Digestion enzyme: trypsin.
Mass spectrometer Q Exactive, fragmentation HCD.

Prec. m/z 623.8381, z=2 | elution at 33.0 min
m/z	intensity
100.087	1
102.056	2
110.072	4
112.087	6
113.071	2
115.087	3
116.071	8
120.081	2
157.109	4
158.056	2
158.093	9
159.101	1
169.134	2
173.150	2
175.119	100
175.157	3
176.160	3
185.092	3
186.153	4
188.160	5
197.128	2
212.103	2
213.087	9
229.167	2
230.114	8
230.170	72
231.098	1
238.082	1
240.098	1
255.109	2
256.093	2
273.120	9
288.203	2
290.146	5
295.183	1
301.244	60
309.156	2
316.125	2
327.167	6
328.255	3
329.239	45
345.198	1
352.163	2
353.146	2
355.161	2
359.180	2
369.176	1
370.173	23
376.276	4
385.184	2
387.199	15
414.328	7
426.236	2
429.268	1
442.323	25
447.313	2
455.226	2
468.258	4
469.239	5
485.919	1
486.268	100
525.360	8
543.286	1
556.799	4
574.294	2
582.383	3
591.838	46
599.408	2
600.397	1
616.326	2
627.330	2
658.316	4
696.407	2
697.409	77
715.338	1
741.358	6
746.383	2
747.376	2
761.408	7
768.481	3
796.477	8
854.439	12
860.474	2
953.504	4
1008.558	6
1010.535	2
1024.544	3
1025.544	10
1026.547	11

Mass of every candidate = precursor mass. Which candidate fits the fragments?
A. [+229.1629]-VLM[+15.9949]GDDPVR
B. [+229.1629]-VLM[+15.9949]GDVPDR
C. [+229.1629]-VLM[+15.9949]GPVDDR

Answer: B

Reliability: 99%
Labelled peaks:
| m/z | ion |
|---|---|
| 112.087 | Imm-R-NH3 |
| 157.109 | y1-H2O |
| 158.093 | y1-NH3 |
| 169.134 | VP-CO internal |
| 175.119 | y1 |
| 185.092 | PD-CO internal |
| 197.128 | VP internal |
| 213.087 | PD internal |
| 230.170 | cleaved tag |
| 273.120 | y2-NH3 |
| 290.146 | y2 |
| 301.244 | a1 |
| 329.239 | b1 |
| 369.176 | GDVP internal |
| 370.173 | y3-NH3 |
| 387.199 | y3 |
| 414.328 | a2 |
| 442.323 | b2 |
| 468.258 | y4-H2O |
| 469.239 | y4-NH3 |
| 486.268 | y4 |
| 525.360 | b3-CH4SO |
| 582.383 | b4-CH4SO |
| 591.838 | p-CH4SO 2+ |
| 658.316 | y6 |
| 697.409 | b5-CH4SO |
| 741.358 | y7-CH4SO |
| 761.408 | b5 |
| 796.477 | b6-CH4SO |
| 854.439 | y8-CH4SO |
| 860.474 | b6 |
| 1008.558 | b8-CH4SO |